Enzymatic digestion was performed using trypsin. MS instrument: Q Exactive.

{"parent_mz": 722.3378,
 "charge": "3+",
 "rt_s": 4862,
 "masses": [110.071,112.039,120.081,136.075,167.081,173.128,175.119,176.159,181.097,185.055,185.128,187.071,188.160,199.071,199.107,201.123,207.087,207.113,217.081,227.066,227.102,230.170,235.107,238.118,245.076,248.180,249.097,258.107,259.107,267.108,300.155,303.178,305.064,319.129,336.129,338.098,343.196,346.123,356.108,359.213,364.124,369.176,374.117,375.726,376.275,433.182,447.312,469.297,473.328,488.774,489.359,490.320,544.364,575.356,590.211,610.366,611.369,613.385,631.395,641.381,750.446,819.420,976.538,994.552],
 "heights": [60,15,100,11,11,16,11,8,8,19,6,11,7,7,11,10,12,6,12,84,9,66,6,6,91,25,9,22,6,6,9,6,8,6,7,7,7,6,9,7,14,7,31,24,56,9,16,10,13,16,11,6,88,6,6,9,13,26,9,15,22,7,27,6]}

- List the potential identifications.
  [Acetyl]-SDEFSLADALPEHS[Phospho]PAK[TMT6plex] - confident

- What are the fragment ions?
  * 376.28 = y1
* 447.31 = y2
* 544.36 = y3
* 245.08 = b2
* 374.12 = b3
* 613.39 = y4-H3PO4
* 750.45 = y5-H3PO4
* 375.73 = y5-H3PO4++
* 976.54 = y7-H3PO4
* 488.77 = y7-H3PO4++
* 227.07 = b2-H2O
* 356.11 = b3-H2O
* 590.21 = b5-H2O
* 217.08 = a2
* 346.12 = a3
* 173.13 = int SL-CO
* 185.13 = int LA
* 187.07 = int AD
* 199.11 = int PE-CO
* 201.12 = int SL
* 207.11 = int FS-CO
* 227.10 = int PE
* 235.11 = int FS
* 249.10 = int EH-H2O
* 258.11 = int ADA
* 267.11 = int EH
* 300.16 = int LAD
* 305.06 = int HS[Phospho]
* 110.07 = Imm-H
* 120.08 = Imm-F
* 230.17 = cleaved tag

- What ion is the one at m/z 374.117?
  Identity of m/z 374.117: b3 - the first 3 residues (SDE), charge 1+.

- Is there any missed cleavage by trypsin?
  Count: 0.

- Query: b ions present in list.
  b2 and b3.